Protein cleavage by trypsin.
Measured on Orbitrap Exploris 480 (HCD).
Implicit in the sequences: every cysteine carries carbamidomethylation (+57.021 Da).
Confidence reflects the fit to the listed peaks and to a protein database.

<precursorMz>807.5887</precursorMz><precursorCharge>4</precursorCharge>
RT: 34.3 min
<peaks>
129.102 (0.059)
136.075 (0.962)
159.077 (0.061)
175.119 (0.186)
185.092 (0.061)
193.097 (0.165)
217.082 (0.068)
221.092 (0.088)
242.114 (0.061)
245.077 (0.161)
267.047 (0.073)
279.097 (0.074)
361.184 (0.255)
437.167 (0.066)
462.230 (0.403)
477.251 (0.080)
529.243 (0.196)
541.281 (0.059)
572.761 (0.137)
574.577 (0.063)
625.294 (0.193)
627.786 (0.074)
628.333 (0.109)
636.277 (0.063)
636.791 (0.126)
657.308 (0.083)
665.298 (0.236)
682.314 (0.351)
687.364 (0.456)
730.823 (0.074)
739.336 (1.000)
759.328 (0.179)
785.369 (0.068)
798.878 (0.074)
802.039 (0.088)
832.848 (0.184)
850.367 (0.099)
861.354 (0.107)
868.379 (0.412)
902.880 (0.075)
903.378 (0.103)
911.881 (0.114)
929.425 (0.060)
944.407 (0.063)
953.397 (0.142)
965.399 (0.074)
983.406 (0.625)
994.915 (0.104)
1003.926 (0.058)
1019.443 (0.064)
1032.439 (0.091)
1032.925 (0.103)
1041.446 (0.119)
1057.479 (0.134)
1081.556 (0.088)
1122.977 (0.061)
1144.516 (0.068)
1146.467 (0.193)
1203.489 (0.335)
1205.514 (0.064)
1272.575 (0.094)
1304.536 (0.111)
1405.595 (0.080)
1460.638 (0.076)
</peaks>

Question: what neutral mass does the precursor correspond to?
In daltons, 3226.326, from (m/z − 1.00728) × 4.

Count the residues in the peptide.
Length: 31 residues.

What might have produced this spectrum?
LPGHHDQSGQSQGMGM[+15.9949]GTTTGYDEGGYTGER
Estimated confidence: high

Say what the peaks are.
y1: 175.119
y3: 361.184
y4: 462.230
y5: 625.294
y6: 682.314
y7: 739.336
y8: 868.379
y9: 983.406
y10: 1146.467
y11: 1203.489
y12: 1304.536
y13: 1405.595
b6: 657.308
b7: 785.369
b9: 929.425
b10: 1057.479
b10²⁺: 529.243
b11: 1144.516
b11²⁺: 572.761
b12: 1272.575
b12²⁺: 636.791
b13²⁺: 665.298
b14: 1460.638
b14²⁺: 730.823
b15²⁺: 759.328
b16²⁺: 832.848
b17²⁺: 861.354
b17³⁺: 574.577
b18²⁺: 911.881
b21²⁺: 1041.446
b22²⁺: 1122.977
y8-H2O: 850.367
y9-H2O: 965.399
b12-H2O²⁺: 627.786
b18-H2O²⁺: 902.880
b18-NH3²⁺: 903.378
b19-H2O²⁺: 953.397
b20-H2O²⁺: 1003.926
b21-H2O²⁺: 1032.439
b21-NH3²⁺: 1032.925
GT internal: 159.077
GY-CO internal: 193.097
DE-CO internal: 217.082
GY internal: 221.092
DE internal: 245.077
YD internal: 279.097
TGYD internal: 437.167
imm Y: 136.075

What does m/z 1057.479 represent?
At m/z 1057.479 the ion is b10, which denotes the first 10 residues (LPGHHDQSGQ), charge 1+.

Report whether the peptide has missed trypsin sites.
No, none.

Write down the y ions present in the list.
y1, y3, y4, y5, y6, y7, y8, y9, y10, y11, y12 and y13.